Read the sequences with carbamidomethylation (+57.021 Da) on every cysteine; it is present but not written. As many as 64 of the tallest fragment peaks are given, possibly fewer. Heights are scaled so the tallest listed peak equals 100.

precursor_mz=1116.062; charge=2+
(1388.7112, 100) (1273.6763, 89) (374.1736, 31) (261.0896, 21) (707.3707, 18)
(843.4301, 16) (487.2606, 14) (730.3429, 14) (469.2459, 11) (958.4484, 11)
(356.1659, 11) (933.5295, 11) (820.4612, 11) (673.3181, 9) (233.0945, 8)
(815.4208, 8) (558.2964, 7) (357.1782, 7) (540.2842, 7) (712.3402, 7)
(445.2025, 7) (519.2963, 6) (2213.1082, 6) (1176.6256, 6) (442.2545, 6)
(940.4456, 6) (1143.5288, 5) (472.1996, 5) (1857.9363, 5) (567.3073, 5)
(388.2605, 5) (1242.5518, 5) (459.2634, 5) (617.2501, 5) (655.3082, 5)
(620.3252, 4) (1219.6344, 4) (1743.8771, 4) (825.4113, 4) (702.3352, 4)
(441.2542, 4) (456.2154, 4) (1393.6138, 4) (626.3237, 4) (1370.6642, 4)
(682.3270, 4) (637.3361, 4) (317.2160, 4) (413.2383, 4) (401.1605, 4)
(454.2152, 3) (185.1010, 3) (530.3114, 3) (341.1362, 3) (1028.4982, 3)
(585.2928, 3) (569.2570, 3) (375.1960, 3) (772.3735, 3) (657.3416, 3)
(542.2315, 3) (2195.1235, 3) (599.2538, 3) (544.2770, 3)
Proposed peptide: EMLIADGIDPNELLSTMAAVK - confident
Monoisotopic mass: 2230.1225 Da
Bonds covered: 16 of 20
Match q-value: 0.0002
Neutral mass: 2230.109 Da
Annotation: 1388.7112 (y13), 1273.6763 (y12), 374.1736 (b3), 261.0896 (b2), 707.3707 (y7), 843.4301 (b8), 487.2606 (b4), 730.3429 (b7), 469.2459 (b4-H2O), 958.4484 (b9), 356.1659 (b3-H2O), 933.5295 (y9), 820.4612 (y8), 673.3181 (b6), 233.0945 (a2), 815.4208 (a8), 558.2964 (b5), 357.1782 (int NEL), 540.2842 (b5-H2O), 712.3402 (b7-H2O), 519.2963 (y5), 1176.6256 (y11), 940.4456 (b9-H2O), 1857.9363 (y18), 567.3073 (int PNELL), 388.2605 (y4), 459.2634 (a4), 655.3082 (b6-H2O), 620.3252 (y6), 825.4113 (b8-H2O), 1370.6642 (y13-H2O), 637.3361 (y12++), 317.2160 (y3), 413.2383 (int LIAD), 401.1605 (int DGID)

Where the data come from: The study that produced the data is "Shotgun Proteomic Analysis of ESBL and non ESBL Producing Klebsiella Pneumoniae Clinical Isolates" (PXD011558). Sample from Klebsiella pneumoniae subsp. pneumoniae KP5-1. Proteins reduced with DTT, alkylated with iodoacetamide and digested overnight with trypsin at 37°C; analysed by shotgun LC-MS/MS on a TripleTOF 5600. The proteins had been digested by trypsin. Instrument of acquisition: TripleTOF 5600.